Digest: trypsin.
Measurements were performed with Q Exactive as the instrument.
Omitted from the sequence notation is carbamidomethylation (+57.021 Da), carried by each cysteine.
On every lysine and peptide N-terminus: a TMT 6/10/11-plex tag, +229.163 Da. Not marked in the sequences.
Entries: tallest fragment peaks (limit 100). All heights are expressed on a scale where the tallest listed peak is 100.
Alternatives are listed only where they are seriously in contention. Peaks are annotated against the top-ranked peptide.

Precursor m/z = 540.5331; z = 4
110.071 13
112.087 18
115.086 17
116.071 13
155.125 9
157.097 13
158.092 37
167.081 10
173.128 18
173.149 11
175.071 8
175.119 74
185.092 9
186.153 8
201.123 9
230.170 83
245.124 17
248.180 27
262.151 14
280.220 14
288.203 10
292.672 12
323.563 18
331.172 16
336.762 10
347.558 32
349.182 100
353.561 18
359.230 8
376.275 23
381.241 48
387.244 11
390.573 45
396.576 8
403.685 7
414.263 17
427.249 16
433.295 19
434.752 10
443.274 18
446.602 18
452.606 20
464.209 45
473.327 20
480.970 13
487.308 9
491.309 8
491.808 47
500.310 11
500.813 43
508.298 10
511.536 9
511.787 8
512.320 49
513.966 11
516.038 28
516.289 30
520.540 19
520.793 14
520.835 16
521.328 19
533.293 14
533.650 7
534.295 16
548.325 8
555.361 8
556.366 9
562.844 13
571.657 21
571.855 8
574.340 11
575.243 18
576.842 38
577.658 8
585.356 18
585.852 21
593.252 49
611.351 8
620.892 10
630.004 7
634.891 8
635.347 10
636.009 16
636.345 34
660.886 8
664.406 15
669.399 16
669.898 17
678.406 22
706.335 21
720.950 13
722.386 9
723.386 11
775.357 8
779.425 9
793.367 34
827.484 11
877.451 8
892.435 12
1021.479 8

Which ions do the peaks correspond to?
175.12 y1 +R; 262.15 y2 +S; 349.18 y3 +S; 464.21 y4 +D; 593.25 y5 +E; 706.34 y6 +L; 793.37 y7 +S; 892.44 y8 +V; 1021.48 y9 +E; 158.09 y1-NH3; 245.12 y2-NH3; 331.17 y3-H2O; 575.24 y5-H2O; 775.36 y7-H2O; 520.84 b5-H3PO4++; 585.36 b6-H3PO4++; 634.89 b7-H3PO4++; 678.41 b8-H3PO4++; 516.04 parent-H3PO4++++; 112.09 R-NH3 immonium; 230.17 tag ion; 516.29 parent-H3PO4++++ iso1

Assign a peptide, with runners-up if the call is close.
KIS[+79.9663]RDEVSLEDSSR
Posterior probability: 99%
Competing matches: n/a

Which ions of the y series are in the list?
y1, y2, y3, y4, y5, y6, y7, y8 and y9.